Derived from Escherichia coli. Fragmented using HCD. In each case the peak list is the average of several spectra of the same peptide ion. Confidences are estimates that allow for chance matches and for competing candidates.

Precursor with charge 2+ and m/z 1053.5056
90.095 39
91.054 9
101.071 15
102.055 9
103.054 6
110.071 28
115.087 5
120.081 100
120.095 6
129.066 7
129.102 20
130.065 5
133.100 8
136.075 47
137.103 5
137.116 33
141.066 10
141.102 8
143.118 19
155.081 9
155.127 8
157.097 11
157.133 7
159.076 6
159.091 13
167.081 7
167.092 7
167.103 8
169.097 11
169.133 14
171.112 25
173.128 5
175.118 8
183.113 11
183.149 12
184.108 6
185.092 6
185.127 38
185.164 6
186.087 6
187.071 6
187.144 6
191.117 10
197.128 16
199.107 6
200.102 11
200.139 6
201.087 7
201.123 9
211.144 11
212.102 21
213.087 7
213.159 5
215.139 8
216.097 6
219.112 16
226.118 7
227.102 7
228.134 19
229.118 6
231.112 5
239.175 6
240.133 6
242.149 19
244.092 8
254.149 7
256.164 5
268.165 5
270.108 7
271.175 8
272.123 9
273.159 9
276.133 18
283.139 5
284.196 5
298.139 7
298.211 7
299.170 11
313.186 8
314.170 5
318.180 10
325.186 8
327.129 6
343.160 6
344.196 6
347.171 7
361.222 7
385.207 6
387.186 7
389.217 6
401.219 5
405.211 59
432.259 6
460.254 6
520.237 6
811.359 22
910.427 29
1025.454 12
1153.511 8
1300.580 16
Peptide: [Carbamyl]-VAFAGLK[Carbamyl]FQDVGSFDYGR[Carbamyl] (confidence 60%)
Labelled peaks:
imm(F)	120.081
imm(Y)	136.075
imm(Q)	101.071
a1	115.087